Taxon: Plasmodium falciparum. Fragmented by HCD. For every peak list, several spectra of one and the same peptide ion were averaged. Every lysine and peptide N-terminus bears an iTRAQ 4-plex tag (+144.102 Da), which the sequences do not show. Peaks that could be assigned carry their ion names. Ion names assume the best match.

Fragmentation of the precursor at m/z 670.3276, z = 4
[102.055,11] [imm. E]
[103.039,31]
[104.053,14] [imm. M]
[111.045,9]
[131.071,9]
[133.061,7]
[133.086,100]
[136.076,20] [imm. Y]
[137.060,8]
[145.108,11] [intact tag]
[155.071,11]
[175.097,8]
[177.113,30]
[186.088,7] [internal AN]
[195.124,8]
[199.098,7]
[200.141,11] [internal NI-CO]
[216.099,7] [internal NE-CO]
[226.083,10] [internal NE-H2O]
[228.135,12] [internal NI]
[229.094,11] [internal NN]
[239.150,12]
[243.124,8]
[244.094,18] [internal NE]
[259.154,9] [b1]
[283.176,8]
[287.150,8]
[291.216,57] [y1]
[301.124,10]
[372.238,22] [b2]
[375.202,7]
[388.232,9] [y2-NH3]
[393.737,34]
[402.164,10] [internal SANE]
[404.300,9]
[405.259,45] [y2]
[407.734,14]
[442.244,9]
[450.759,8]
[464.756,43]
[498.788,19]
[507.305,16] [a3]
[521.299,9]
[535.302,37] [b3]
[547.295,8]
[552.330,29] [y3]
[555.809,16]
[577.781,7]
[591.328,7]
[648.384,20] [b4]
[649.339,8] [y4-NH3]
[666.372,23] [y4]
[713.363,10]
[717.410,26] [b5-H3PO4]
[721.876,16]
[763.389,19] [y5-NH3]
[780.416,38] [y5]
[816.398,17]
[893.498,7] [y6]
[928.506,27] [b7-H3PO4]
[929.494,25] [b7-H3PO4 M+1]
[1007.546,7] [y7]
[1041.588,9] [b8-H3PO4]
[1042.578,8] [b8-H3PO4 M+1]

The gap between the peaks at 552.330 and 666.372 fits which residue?
The match is asparagine (N): gap 114.042, residue mass 114.043.

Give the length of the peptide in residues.
A total of 20 residues.

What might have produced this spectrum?
NIYLS(+79.97)PNISANEMNINNFNK
Estimated confidence: 99%

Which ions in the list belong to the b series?
b1, b2, b3 and b4.